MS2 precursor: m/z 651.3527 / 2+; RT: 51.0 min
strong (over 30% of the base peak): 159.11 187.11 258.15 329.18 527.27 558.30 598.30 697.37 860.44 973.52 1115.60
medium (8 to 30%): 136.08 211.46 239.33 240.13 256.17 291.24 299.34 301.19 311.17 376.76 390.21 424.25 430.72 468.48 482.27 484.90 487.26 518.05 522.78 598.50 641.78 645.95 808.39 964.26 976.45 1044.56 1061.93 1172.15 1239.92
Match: SVAALYVAHSAGR (prob. 0.99)
Modified residues: none | Formula: C57H92N18O17 | Calculated monoisotopic mass: 1300.6888 Da | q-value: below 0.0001 | Taxon: Chlamydomonas reinhardtii | Measured neutral mass: 1300.691 Da | Residues the ladder does not order: S1-V2, S10-R13
Interpreted peaks: immonium Y 136.08, a2 159.11, b2 187.11, b3-H2O 240.13, internal AAL 256.17, b3 258.15, a4 301.19, b4-H2O 311.17, b4 329.18, y4 390.21, b5-H2O 424.25, y8^2+ 430.72, y9^2+ 487.26, y10^2+ 522.78, y5 527.27, y11^2+ 558.30, y6 598.30, y7 697.37, y8 860.44, y9 973.52, y10 1044.56, y11 1115.60

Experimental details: Taxon: Chlamydomonas reinhardtii. Recorded for this sample: material: soluble secretome of mating gametes; extract: SDS-PAGE gel slice, tryptic digest. For digestion, trypsin was used. For these measurements the instrument was Orbitrap Fusion.